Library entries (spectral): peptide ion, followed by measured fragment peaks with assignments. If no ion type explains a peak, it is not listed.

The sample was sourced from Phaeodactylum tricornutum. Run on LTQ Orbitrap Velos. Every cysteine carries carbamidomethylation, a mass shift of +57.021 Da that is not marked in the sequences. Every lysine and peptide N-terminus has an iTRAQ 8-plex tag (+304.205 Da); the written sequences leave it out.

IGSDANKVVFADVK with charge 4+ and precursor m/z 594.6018
171.149 2 int. VV-CO
186.087 2 int. AN
191.117 3 int. FA-CO
199.144 2 int. VV
219.113 4 int. FA
219.149 5 int. VF-CO
242.076 2 int. GSD-H2O
247.144 4 int. VF
260.088 2 int. GSD
275.694 4 y2++
305.214 11 whole tag
334.140 8 int. FAD
418.293 15 b1
433.208 3 int. VFAD
451.315 53 y1
475.314 3 b2
547.348 4 int. NK
550.383 21 y2
562.347 2 b3
618.389 2 int. ANK
638.876 3 b7-H2O++
646.415 2 int. NKV
647.879 100 b7++
665.410 24 y3
677.373 18 b4
688.900 2 b8-NH3++
697.413 57 b8++
736.448 20 y4
738.433 2 b9-NH3++
746.948 28 b9++
748.412 10 b5
814.498 1 y9++
820.482 6 b10++
856.006 2 b11++
862.456 5 b6
865.507 3 y5-H2O
883.516 32 y5
913.514 12 b12++
982.584 11 y6
Confidence: almost certain

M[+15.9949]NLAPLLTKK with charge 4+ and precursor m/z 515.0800
305.213 5 whole tag
436.632 17 y6+++
442.307 9 y2++
451.314 27 y1
452.245 12 b1
492.833 15 y3++
549.374 21 y4++
566.287 52 b2
605.916 11 y5++
654.443 100 y6++
679.370 17 b3
686.410 6 b4-CH4SO
689.962 12 y7++
750.409 22 b4
857.581 4 int. PLLTK
Confidence: almost certain

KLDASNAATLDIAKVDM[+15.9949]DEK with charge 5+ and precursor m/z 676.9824
173.092 5 int. AT
229.118 11 int. LD
263.069 6 int. DM[+15.9949]
330.166 18 int. TLD
425.795 9 b2++
451.316 38 y1
483.310 32 b3++
518.830 14 b4++
553.343 9 b5-H2O++
558.315 6 y9+++
562.348 24 b5++
580.359 15 y2
617.424 9 int. IAK
619.367 77 b6++
654.887 100 b7++
690.406 82 b8++
695.384 18 y3
712.912 10 y7-CH4SO++
731.924 71 b9-H2O++
740.928 51 b9++
744.911 25 y7++
748.427 22 y8-CH4SO++
775.794 7 b14+++
780.428 53 y8++
836.971 22 y9++
842.419 6 y4
845.977 16 b11-H2O++
854.985 91 b11++
862.485 7 y10-CH4SO++
862.991 12 y10-CH4SO++ iso1
893.445 13 y5-CH4SO
894.487 48 y10++
951.025 19 y11++
957.448 26 y5
969.551 9 y12-CH4SO++
1001.547 20 y12++
1056.517 9 y6
Confidence: almost certain

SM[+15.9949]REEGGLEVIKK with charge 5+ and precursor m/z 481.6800
102.055 9 imm E
185.165 2 int. VI-CO
213.159 1 int. VI
295.207 3 y2+++
412.709 1 b4++
442.308 58 y2++
451.314 23 y1
477.234 2 b5++
498.850 33 y3++
505.746 3 b6++
534.256 39 b7++
548.385 12 y4++
590.798 40 b8++
603.902 2 y5-H2O++
612.907 3 y5++
646.315 1 b9-H2O++
646.810 2 b9-NH3++
655.319 100 b9++
695.851 3 b10-H2O++
704.854 27 b10++
1067.507 2 b7
1309.636 3 b9
Confidence: almost certain

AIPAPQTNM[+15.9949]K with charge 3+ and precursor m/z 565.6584
141.102 13 int. PA-CO
169.097 5 int. PA
226.118 28 int. PQ
262.086 2 int. NM[+15.9949]
305.215 5 whole tag
309.154 5 int. PQT-H2O
327.166 9 int. PQT
348.252 3 a1
356.701 4 y3++
376.245 41 b1
451.315 22 y1
461.334 10 a2
462.244 3 y5-H2O++
487.779 7 y6-CH4SO++
489.330 100 b2
510.774 18 y6-H2O++
511.266 14 y6-NH3++
519.778 30 y6++
534.354 9 y2-CH4SO
586.382 6 b3
598.349 9 y2
629.425 17 a4
648.396 12 y3-CH4SO
657.420 88 b4
712.393 14 y3
749.443 15 y4-CH4SO
813.442 19 y4
877.501 3 y5-CH4SO
882.530 4 b6
924.475 3 y5-NH3
941.499 6 y5
974.559 4 y6-CH4SO
1038.560 5 y6
Confidence: almost certain